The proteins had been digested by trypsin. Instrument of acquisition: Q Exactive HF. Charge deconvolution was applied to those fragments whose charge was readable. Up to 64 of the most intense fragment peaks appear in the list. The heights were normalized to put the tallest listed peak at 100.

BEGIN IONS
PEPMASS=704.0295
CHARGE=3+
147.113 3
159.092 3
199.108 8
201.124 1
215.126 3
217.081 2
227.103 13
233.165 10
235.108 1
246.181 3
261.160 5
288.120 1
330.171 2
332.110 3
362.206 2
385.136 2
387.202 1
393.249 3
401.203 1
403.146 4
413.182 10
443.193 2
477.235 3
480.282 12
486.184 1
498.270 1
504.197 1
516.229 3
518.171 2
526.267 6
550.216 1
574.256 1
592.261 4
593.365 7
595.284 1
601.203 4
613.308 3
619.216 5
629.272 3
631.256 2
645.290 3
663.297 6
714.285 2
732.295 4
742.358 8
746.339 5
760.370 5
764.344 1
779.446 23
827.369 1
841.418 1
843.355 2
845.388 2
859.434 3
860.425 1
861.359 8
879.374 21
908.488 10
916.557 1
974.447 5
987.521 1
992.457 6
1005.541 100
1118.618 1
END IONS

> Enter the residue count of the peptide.
It has 18 residues.

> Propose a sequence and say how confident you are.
{"FITDDATDLIPEWLSFVK": "99%"}

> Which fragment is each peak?
y1 (147.113) | imm. W (159.092) | internal PE-28 (199.108) | internal LS (201.124) | internal TD (217.081) | internal PE (227.103) | a2 (233.165) | internal SF (235.108) | y2 (246.181) | b2 (261.160) | internal DAT (288.120) | internal TDD (332.110) | b3 (362.206) | internal WLS (387.202) | y3 (393.249) | internal ATDL (401.203) | internal TDDA (403.146) | internal PEW (413.182) | b4 (477.235) | y4 (480.282) | internal IPEW (526.267) | b5-18 (574.256) | b5 (592.261) | y5 (593.365) | b6-18 (645.290) | b6 (663.297) | b7-18 (746.339) | internal PEWLSF (760.370) | b7 (764.344) | y6 (779.446) | b8-18 (861.359) | b8 (879.374) | y7 (908.488) | b9-18 (974.447) | y8-18 (987.521) | b9 (992.457) | y8 (1005.541) | y9 (1118.618)

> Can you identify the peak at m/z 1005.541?
The peak at m/z 1005.541 is assigned to y8, which represents the last 8 residues (PEWLSFVK), charge 1+.